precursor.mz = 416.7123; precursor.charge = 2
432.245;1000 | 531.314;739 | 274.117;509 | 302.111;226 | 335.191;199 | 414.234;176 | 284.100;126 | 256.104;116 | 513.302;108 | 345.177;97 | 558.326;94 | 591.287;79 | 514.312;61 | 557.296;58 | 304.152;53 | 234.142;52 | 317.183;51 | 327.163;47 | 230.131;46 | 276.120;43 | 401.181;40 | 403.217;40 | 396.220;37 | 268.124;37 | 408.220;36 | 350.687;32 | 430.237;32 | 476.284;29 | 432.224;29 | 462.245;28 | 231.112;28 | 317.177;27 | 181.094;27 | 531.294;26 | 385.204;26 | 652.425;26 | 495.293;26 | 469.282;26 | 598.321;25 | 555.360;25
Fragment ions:
y2	234.142
a2	274.117
b2-H2O	284.100
b2	302.111
y3-H2O	317.183
y3	335.191
y6-NH3^2+	350.687
internal VPTS	385.204
b3	401.181
y4-H2O	414.234
y4	432.245
y5-H2O	513.302
y5	531.314
Likeliest peptide: DWVPTSK
Estimated confidence: 98%
PTMs: none
Elemental formula: C38H57N9O12
Precursor mass error: -3.1 ppm
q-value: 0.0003
Protein match: Branched-chain-amino-acid aminotransferase (NEF87_001448, A0ABY6HNS4)
Position in protein: 122-128
Neutral mass: 831.410 Da
Order not fixed by the main ion series: D1-W2, S6-K7

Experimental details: Derived from Candidatus Lokiarchaeum ossiferum. The sample: material: formaldehyde-crosslinked cell lysate; treatment: IgG beads (control); extract: immunoprecipitation, on-bead digest. Proteolysis was carried out with trypsin. Note that the instrument was timsTOF HT.